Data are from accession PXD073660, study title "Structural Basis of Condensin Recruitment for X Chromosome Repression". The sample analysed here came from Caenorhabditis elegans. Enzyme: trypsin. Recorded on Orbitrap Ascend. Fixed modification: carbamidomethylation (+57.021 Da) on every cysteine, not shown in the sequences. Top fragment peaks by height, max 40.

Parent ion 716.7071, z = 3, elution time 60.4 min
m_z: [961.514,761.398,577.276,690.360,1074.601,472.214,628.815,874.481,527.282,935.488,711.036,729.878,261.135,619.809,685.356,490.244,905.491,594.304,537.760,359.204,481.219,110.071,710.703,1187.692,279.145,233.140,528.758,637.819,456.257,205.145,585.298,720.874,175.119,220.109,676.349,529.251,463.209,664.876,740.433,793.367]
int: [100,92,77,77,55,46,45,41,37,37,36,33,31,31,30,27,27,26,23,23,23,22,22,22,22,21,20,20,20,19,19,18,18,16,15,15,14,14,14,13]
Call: (+42.01)-VHINGCHTLLSLALSMPSR
Assignment confidence: moderate, 75%
Ion assignments: Imm-H at 110.07, y(1) at 175.12, b(2)-H2O at 261.14, b(2) at 279.15, y(3) at 359.20, b(8)-H2O++ at 472.21, b(8)++ at 481.22, y(4) at 490.24, b(9)-H2O++ at 528.76, b(9)-NH3++ at 529.25, b(9)++ at 537.76, y(5) at 577.28, b(10)-H2O++ at 585.30, b(10)++ at 594.30, b(11)-H2O++ at 628.82, b(11)++ at 637.82, b(12)-H2O++ at 685.36, y(6) at 690.36, p-H2O+++ at 710.70, p-NH3+++ at 711.04, b(13)-H2O++ at 720.87, b(13)++ at 729.88, y(7) at 761.40, y(8) at 874.48, y(17)++ at 935.49, y(9) at 961.51, y(10) at 1074.60, y(11) at 1187.69